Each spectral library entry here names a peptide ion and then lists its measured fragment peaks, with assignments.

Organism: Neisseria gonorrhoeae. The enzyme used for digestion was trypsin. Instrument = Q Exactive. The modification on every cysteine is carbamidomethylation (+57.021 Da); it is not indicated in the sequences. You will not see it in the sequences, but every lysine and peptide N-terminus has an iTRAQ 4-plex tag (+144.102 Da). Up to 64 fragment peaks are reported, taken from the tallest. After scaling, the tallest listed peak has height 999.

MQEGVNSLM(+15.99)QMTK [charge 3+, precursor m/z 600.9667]
110.072 / 276
120.081 / 109
145.109 / 435 intact tag
163.119 / 276
165.069 / 72
175.119 / 112
180.102 / 64
184.072 / 87 int(NS-H2O)
188.151 / 73
202.082 / 62 int(NS)
212.103 / 77
228.183 / 89
229.208 / 757
231.215 / 870
233.222 / 999
248.157 / 62 a1
258.193 / 65
259.153 / 110
276.102 / 82 int(M(+15.99)Q)
276.150 / 108 b1
291.215 / 820 y1
301.199 / 64
374.254 / 63 y2-H2O
392.263 / 835 y2
402.248 / 85
404.209 / 190 b2
404.297 / 62
427.243 / 76
523.303 / 522 y3
533.250 / 288 b3
535.263 / 130
552.286 / 77
557.354 / 173
566.345 / 64
590.272 / 960 b4
633.349 / 188 y4-H2O
634.336 / 558 y4-NH3
651.363 / 286 y4
661.345 / 241 a5
689.340 / 691 b5
694.413 / 340
699.362 / 85
710.311 / 145
734.398 / 452 y5-CH4SO
742.997 / 79
763.359 / 66
763.401 / 65
778.345 / 224
798.396 / 218 y5
803.382 / 539 b6
862.421 / 63 a7
872.403 / 769 b7-H2O
890.417 / 579 b7
892.432 / 67
906.497 / 268
958.478 / 78
968.426 / 61
985.439 / 74
986.458 / 64
1039.424 / 93
1054.613 / 165
1056.468 / 129
1183.536 / 145
1200.567 / 263
Match confidence: 99%

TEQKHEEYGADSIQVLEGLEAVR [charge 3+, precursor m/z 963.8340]
110.072 / 108 imm H
145.109 / 123 intact tag
169.097 / 175
175.119 / 126 y1
211.108 / 172
227.214 / 207
229.118 / 199
231.215 / 276
233.222 / 325
291.215 / 150
345.223 / 110 y3
419.274 / 86
433.181 / 106
542.307 / 93
560.314 / 87
641.374 / 271
644.373 / 399 y6
649.306 / 248
659.385 / 219
678.396 / 91
743.125 / 82
762.390 / 152
773.416 / 292 y7
775.450 / 95 b4
818.390 / 89
841.449 / 91
884.504 / 155
886.500 / 599 y8
891.433 / 179
897.454 / 95
900.501 / 480
912.511 / 232 b5
985.565 / 273 y9
988.521 / 104
990.508 / 110
1013.548 / 120
1041.548 / 287 b6
1085.581 / 213
1087.576 / 162
1096.609 / 155 y10-NH3
1100.571 / 162
1110.647 / 70
1113.626 / 525 y10
1170.600 / 582 b7
1226.707 / 126 y11
1305.672 / 168 a8
1313.744 / 242 y12
1333.659 / 290 b8
1390.685 / 359 b9
1428.761 / 87 y13
1433.720 / 79 a10
1461.724 / 259 b10
1556.820 / 77 y15
1558.746 / 160 b11-H2O
1576.746 / 999 b11
1627.764 / 106
1645.769 / 735 b12-H2O
1663.781 / 579 b12
1758.840 / 278 b13-H2O
1776.865 / 192 b13
1904.924 / 634 b14
1928.952 / 112
2003.982 / 146 b15
2871.458 / 161
Match confidence: 99%

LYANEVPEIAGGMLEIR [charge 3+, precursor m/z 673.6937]
145.109 / 83 intact tag
158.092 / 25 y1-NH3
175.119 / 97 y1
186.087 / 17 int(AN)
197.129 / 16 int(VP)
199.108 / 190 int(PE-CO)
215.139 / 28 int(EI-CO)
227.102 / 352 int(PE)
229.208 / 83
230.198 / 51 a1
231.215 / 93
233.221 / 130
241.129 / 24
243.134 / 30 int(EI)
246.091 / 28 int(GGM)
258.192 / 118 b1
271.176 / 32 y2-NH3
288.203 / 174 y2
312.192 / 21
317.128 / 19 int(AGGM)
340.186 / 84 int(PEI)
359.174 / 18 int(GGML)
368.194 / 16
382.207 / 20
411.223 / 30 int(PEIA)
417.244 / 30 y3
421.255 / 138 b2
430.213 / 19
464.300 / 31 a3
488.215 / 17
492.293 / 273 b3
513.303 / 14 y4-NH3
530.330 / 57 y4
559.254 / 17
561.314 / 20
578.340 / 51 a4
580.309 / 18
593.316 / 15 y11 2+
604.331 / 17
606.335 / 463 b4
661.367 / 42 y5
691.380 / 14
707.382 / 149 a5
717.363 / 14 b5-H2O
718.388 / 136 y6
733.370 / 21
734.383 / 28
735.377 / 999 b5
742.964 / 29
758.383 / 22 y7-NH3
775.412 / 656 y7
789.428 / 20
806.447 / 30 a6
817.417 / 25 b6-NH3
829.423 / 24 y8-NH3
832.441 / 20
834.445 / 407 b6
846.449 / 665 y8
959.534 / 369 y9
1060.542 / 76 b8
1070.566 / 48 y10-H2O
1088.575 / 199 y10
1168.606 / 20 y11-NH3
1185.627 / 595 y11
Match confidence: 99%

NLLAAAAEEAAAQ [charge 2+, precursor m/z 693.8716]
130.050 / 180 y1-NH3
143.082 / 37 int(AA)
145.108 / 39 intact tag
147.077 / 253 y1
158.092 / 17
173.092 / 32
175.120 / 30
184.061 / 31
201.087 / 169 y2-NH3
216.183 / 27
218.114 / 169 y2
227.214 / 60
233.222 / 74
241.082 / 43 int(EE-H2O)
244.178 / 23
259.093 / 99 int(EE)
259.153 / 110 b1
272.124 / 44 y3-NH3
289.151 / 16 y3
312.119 / 35 int(AEE-H2O)
330.130 / 75 int(AEE)
343.162 / 17 y4-NH3
344.243 / 45 a2
372.237 / 259 b2
389.253 / 17
401.167 / 30 int(AAEE)
457.327 / 101 a3
460.248 / 19
460.293 / 21
485.322 / 383 b3
517.275 / 56
528.362 / 16 a4
554.356 / 26
556.359 / 559 b4
573.374 / 71
574.299 / 34
590.329 / 17
599.401 / 24 a5
600.312 / 177
618.322 / 143
625.392 / 26
627.396 / 759 b5
670.441 / 27 a6
672.438 / 52
696.431 / 30
698.432 / 999 b6
713.395 / 60
731.404 / 113
741.473 / 28 a7
743.077 / 33
767.460 / 20
769.470 / 681 b7
773.488 / 45
844.487 / 25
870.521 / 16 a8
874.535 / 63
898.512 / 493 b8
989.561 / 24
1027.555 / 190 b9
1029.579 / 20
1046.578 / 36
1047.595 / 75
1098.587 / 40 b10
1118.629 / 21
Match confidence: 99%